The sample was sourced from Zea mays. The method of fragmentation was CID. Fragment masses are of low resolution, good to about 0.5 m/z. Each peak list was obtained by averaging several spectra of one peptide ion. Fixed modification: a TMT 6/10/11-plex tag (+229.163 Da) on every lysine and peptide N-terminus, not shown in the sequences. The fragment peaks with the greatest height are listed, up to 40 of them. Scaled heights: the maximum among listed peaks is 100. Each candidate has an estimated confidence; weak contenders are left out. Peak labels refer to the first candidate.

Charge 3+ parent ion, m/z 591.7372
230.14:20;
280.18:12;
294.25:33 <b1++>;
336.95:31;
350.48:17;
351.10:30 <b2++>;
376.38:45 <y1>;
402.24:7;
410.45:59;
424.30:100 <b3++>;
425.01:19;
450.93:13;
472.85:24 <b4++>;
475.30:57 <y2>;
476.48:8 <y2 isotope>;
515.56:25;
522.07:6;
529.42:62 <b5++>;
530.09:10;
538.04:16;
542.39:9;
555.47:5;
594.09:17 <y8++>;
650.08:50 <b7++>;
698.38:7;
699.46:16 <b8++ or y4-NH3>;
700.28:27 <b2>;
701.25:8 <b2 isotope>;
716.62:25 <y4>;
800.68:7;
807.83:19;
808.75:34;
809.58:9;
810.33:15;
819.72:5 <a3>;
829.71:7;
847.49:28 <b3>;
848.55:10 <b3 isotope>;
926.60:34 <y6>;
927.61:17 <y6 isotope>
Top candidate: KLFPLQLVK, 99%
Mods: only the fixed ones
Chemical formula: C78[13C]12H152N15[15N]3O17
Theoretical neutral mass: 1772.1896 Da